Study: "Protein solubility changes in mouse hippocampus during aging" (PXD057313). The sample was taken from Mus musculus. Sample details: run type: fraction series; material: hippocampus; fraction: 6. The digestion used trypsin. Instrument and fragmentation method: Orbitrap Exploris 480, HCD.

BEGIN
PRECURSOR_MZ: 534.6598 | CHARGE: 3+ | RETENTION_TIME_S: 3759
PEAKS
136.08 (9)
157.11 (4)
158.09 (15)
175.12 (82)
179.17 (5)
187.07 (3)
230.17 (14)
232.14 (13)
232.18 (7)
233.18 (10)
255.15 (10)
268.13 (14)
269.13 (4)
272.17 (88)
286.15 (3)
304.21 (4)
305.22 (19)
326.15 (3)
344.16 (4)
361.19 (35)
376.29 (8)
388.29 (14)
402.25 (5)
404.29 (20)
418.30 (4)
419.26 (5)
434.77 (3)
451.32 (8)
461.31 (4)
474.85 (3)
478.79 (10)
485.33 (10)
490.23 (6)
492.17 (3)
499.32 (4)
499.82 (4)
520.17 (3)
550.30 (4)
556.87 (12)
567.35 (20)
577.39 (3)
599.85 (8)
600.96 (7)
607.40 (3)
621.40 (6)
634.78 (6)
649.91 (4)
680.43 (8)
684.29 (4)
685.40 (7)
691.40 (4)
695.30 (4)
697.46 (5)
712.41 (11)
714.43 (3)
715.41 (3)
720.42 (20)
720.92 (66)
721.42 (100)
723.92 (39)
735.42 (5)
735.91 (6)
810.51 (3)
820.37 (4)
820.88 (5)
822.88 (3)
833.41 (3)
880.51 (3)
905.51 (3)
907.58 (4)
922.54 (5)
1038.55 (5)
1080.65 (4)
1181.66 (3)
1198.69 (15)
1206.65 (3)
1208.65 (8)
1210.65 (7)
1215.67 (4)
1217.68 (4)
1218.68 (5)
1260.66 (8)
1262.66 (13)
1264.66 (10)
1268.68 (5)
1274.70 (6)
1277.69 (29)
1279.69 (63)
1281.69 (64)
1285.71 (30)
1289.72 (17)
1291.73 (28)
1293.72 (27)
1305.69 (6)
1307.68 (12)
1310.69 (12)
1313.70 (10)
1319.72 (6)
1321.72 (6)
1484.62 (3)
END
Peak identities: {"y1 +R": 175.12, "y3 +GE": 361.19, "y4 +E": 490.23, "y5 +K(tmtpro)": 922.54, "y7 +YI": 1198.69, "y7++": 599.85, "b1 +(tmtpro)-V": 404.29, "b2 +Y": 567.35, "b3 +I": 680.43, "b4++ +K(tmtpro)": 556.87, "b5++ +E": 621.40, "b6++ +G": 649.91, "b7++ +E": 714.43, "y1-H2O": 157.11, "y1-NH3": 158.09, "y2-H2O": 286.15, "y3-NH3": 344.16, "y5-NH3": 905.51, "y7-NH3": 1181.66, "a1": 376.29, "Y immonium": 136.08, "cleaved tag": 305.22}
Likeliest peptide: (tmtpro)-VYIK(tmtpro)EGER (firm)
Modified residues: a TMTpro tag on the N-terminus and a TMTpro tag on K4; Theoretical neutral mass: 1600.9434 Da; Share of listed intensity explained: 23%; Bond coverage: 7 of 7; Source protein: Cytoplasmic FMR1-interacting protein 2 (Cyfip2, Q5SQX6); Organism: Mus musculus